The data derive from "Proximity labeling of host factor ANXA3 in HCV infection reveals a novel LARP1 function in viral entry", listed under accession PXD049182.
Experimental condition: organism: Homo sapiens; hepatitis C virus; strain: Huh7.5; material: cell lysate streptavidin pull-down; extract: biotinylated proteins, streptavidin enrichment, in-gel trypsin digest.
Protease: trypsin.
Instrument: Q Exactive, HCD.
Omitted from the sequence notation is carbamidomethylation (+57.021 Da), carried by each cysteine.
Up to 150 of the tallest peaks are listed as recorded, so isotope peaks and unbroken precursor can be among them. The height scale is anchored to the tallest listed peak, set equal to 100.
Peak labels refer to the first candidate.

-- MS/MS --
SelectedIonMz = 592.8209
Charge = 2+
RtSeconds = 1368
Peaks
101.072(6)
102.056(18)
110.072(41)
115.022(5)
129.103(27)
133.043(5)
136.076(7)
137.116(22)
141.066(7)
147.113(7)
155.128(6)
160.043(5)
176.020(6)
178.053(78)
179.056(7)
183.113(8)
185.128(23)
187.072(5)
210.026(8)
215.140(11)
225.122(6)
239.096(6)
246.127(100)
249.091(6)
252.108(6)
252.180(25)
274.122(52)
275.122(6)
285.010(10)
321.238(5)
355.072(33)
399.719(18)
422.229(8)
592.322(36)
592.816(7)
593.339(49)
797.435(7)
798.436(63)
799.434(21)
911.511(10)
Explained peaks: 185.128 is y1 +R[Label:13C(6)15N(4)], 321.238 is y2 +K[Label:13C(6)15N(2)], 798.436 is y6, 399.719 is y6²⁺, 911.511 is y7 +I, 274.122 is b2 +CI, 133.043 is a1, 246.127 is a2, 252.108 is int. NH, 102.056 is immonium E, 110.072 is immonium H, 799.434 is y6 iso1
Candidate peptides:
* CIIPNHEK[Label:13C(6)15N(2)]R[Label:13C(6)15N(4)] [98%]
PTMs: a heavy SILAC label on K8 and a heavy SILAC label on R9 | Monoisotopic mass: 1183.6251 Da | Error: +1.8 ppm | Residues the ladder does not order: C1-I2, P4-E7